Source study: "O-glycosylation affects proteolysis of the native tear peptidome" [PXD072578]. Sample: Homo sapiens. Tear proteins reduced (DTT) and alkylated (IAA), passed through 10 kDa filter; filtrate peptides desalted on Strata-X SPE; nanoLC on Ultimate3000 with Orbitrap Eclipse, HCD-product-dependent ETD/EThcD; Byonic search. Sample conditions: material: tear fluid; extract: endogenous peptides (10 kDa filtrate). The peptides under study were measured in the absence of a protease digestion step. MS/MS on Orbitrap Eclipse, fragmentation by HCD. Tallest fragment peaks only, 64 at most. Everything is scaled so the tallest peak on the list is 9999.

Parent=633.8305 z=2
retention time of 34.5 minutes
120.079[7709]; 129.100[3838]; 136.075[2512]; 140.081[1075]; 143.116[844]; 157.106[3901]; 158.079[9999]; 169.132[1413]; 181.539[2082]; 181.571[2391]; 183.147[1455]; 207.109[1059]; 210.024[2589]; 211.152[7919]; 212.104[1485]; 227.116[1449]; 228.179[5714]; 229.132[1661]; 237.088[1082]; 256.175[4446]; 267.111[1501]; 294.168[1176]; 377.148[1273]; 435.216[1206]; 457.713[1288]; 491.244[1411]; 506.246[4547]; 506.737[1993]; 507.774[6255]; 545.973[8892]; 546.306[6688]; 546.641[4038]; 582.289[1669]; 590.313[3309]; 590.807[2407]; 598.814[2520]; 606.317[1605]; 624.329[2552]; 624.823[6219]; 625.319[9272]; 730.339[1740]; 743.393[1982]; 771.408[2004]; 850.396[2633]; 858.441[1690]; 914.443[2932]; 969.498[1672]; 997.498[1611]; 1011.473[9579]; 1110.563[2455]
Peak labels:
y6: 730.34
y8: 914.44
y8²⁺: 457.71
y9: 1011.47
y9²⁺: 506.25
y10: 1110.56
b2: 256.18
b7: 771.41
b8: 858.44
b9²⁺: 507.77
b9-NH3: 997.50
a2: 228.18
p-H2O²⁺: 624.82
p-NH3²⁺: 625.32
Imm-F: 120.08
Assignment: RVPPSSFSRFS, 99%
Mods: none | Elemental formula: C57H87N17O16 | Calculated mass: 1265.6517 Da | Share of listed intensity explained: 41% | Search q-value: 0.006 | Observed mass: 1265.646 Da | Order taken from the database: P4-S5, S6-F7, F10-S11